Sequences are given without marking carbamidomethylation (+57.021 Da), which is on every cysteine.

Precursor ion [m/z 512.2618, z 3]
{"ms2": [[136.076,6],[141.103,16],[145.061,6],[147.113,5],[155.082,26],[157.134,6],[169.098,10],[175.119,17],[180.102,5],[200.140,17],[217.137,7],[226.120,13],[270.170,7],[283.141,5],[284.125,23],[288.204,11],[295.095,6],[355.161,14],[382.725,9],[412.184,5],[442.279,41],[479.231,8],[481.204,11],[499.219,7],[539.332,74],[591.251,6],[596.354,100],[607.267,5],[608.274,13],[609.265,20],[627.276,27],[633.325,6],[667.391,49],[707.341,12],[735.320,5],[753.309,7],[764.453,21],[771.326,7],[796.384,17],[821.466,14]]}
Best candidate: GSPGEAGSAGPAGPPGLR
Match confidence: firm
Not ruled out: none close
Intensity explained: 70%; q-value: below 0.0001; Protein match: Collagen alpha-2(I) chain (Col1a2, Q01149); Position in protein: 388-405; Residues the ladder does not order: G1-S2, P3-A6, G7-A9, P15-G16
Peaks accounted for: PA-CO internal (141.10); b2 (145.06); PG internal (155.08); PA internal (169.10); y1 (175.12); AGP internal (226.12); y5²⁺ (270.17); GPAG internal (283.14); PGE internal (284.13); y2 (288.20); PGEA internal (355.16); y8²⁺ (382.73); PGEAG internal (412.18); y4 (442.28); b6-H2O (481.20); b6 (499.22); y5 (539.33); y6 (596.35); y7 (667.39); b10 (771.33); y9 (821.47)

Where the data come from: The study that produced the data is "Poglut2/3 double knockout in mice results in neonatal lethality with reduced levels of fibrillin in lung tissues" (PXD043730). Species of origin: Mus musculus. Enzyme: trypsin. Spectra from Q Exactive, fragmentation method HCD.